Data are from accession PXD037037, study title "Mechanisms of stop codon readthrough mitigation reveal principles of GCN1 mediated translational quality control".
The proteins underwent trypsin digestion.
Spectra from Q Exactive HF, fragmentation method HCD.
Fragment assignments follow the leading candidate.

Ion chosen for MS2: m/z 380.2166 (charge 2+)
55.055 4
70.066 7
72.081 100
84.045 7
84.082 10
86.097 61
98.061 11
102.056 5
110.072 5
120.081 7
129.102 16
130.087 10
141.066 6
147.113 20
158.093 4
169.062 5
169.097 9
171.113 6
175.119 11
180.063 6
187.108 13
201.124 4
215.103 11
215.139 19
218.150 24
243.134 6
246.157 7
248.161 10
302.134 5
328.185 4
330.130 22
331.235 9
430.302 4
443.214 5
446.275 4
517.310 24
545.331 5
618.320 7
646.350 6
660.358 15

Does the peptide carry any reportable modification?
None.

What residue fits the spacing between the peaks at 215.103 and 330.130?
The interval measures 115.027 and matches aspartate (D), residue mass 115.027.

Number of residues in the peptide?
A total of 7 residues.

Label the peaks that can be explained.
{"y1": 147.113, "y2": 218.150, "y3": 331.235, "y4": 430.302, "y5": 545.331, "y6": 660.358, "b2": 215.103, "b3": 330.130, "y1-H2O": 129.102, "y1-NH3": 130.087, "y2-NH3": 201.124, "a2": 187.108, "a3": 302.134, "internal DVI": 328.185, "internal DDVI": 443.214, "immonium V": 72.081, "immonium K-NH3": 84.082, "immonium L/I": 86.097}

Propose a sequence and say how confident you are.
VDDVIAK
Probability: 0.99

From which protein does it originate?
Domain of unknown function WSN domain-containing protein (CELE_M70.1, U4PFG4, Caenorhabditis elegans), residues 139 to 145; the same sequence is also encoded elsewhere (other genes: 1).

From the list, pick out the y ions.
y1, y2, y3, y4, y5 and y6.